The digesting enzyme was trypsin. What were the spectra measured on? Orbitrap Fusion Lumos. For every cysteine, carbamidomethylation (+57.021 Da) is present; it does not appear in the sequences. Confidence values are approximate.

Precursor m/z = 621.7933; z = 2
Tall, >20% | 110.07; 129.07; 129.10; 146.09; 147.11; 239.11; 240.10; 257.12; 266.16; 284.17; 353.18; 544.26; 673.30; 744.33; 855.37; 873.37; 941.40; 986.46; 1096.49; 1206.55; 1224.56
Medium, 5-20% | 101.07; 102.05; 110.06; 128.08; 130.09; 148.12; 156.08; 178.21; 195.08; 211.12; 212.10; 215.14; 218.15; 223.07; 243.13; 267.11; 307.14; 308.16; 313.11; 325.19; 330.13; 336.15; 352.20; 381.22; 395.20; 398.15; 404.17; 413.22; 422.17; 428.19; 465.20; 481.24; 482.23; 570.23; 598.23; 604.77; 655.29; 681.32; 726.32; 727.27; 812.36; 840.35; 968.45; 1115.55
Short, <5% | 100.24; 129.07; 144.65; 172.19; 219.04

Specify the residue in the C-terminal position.
That is lysine (K).

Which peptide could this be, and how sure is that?
QQLEAEMEHK (prob. 0.99)

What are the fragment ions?
744.33 y6+; 986.46 y8+; 240.10 b2-NH3+; 873.37 y7+; 284.17 y2+; 110.07 imm. H; 941.40 b8-H2O+; 353.18 b3-NH3+; 239.11 b2-H2O+; 266.16 y2-H2O+; 855.37 y7-H2O+; 257.12 b2+; 544.26 y4+; 147.11 y1+; 129.10 y1-H2O+; 673.30 y5+; 243.13 internal-LE; 101.07 a1+; 428.19 y7-H2O++; 681.32 b6-H2O+; 481.24 b4-H2O+; 482.23 b4-NH3+; 413.22 y3+; 130.09 y1-NH3+; 267.11 internal-EH; 395.20 y3-H2O+; 655.29 y5-H2O+; 352.20 b3-H2O+; 102.05 imm. E; 812.36 b7-H2O+; 215.14 internal-LE-CO; 726.32 y6-H2O+; 968.45 y8-H2O+; 398.15 internal-MEH

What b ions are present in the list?
b2.

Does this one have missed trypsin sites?
Count: 0.

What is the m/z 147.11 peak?
m/z 147.11: y1+, the last residue (K), charge 1+.